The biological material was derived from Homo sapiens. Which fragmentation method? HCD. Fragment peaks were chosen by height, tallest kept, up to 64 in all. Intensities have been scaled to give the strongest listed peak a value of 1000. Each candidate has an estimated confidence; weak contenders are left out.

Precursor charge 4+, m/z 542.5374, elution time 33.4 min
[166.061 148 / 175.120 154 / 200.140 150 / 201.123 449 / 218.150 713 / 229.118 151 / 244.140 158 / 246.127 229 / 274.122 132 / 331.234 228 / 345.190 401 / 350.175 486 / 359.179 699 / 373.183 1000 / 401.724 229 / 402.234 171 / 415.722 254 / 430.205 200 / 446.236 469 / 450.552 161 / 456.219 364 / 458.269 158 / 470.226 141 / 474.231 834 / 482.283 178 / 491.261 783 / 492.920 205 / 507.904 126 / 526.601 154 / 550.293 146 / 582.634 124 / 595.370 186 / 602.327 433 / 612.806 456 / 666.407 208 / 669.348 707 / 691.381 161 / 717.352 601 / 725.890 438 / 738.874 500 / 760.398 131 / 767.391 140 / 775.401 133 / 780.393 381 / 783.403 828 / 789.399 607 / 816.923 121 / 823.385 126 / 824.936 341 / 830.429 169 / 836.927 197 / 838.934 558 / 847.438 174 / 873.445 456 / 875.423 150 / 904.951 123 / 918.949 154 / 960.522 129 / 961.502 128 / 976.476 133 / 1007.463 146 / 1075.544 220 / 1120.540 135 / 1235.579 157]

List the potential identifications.
RSETKDLLFRDDTVC[Carbamidomethyl]LAK 0.99

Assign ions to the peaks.
y(2)-H2O 200.140 | y(2)-NH3 201.123 | y(2) 218.150 | int. DL 229.118 | b(2) 244.140 | int. C[Carbamidomethyl]L-CO 246.127 | int. C[Carbamidomethyl]L 274.122 | y(3) 331.234 | a(3) 345.190 | b(6)-H2O^2 350.175 | b(6)^2 359.179 | b(3) 373.183 | b(7)^2 415.722 | a(4) 446.236 | b(4)-H2O 456.219 | b(4) 474.231 | y(4) 491.261 | b(12)^3 492.920 | b(13)^3 526.601 | b(5) 602.327 | y(10)^2 612.806 | y(11)^2 669.348 | y(6) 691.381 | b(6) 717.352 | y(12)^2 725.890 | b(12)^2 738.874 | b(13)-H2O^2 780.393 | y(13)^2 783.403 | b(13)^2 789.399 | b(7) 830.429 | b(14)^2 838.934 | b(15)^2 918.949

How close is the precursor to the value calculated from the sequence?
Theoretical m/z 542.5349; mass error +4.7 ppm.

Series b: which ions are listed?
b2, b3, b4, b5, b6, b7, b12, b13, b14 and b15.